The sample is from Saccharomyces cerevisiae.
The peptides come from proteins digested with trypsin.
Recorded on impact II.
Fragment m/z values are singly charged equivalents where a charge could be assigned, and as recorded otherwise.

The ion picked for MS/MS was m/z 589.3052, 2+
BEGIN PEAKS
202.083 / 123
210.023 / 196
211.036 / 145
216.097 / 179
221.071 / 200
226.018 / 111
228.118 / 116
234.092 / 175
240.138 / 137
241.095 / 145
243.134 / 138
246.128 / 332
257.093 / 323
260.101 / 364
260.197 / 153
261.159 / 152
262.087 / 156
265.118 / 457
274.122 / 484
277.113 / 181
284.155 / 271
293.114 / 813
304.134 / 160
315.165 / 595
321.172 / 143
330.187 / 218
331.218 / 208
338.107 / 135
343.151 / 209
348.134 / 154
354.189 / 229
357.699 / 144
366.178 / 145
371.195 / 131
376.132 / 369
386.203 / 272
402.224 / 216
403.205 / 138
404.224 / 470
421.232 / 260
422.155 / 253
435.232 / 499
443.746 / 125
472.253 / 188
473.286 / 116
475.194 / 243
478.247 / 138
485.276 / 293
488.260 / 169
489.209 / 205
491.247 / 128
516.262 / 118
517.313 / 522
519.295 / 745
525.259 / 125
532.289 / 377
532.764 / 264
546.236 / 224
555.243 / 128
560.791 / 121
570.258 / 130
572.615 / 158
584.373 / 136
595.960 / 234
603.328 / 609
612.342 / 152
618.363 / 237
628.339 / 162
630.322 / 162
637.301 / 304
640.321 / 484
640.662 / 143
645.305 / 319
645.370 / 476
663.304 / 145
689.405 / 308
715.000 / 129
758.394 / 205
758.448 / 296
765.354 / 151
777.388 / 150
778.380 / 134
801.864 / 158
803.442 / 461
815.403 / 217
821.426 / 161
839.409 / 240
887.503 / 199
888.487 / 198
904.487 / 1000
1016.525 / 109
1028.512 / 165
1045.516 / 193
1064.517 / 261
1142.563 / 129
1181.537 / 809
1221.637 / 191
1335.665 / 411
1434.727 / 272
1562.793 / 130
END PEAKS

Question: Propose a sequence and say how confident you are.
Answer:
  LC[+57.0215]TNVAVC[+57.0215]IK: 0.99

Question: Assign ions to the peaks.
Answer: y8 at 904.487; y4 at 519.295; b2 at 274.122; y7 at 803.442; a2 at 246.128; y6 at 689.405; y9^2 at 532.764; y9 at 1064.517; y7^2 at 402.224; b4 at 489.209; b7 at 758.394; y2 at 260.197; y3-17 at 403.205; y8-18^2 at 443.746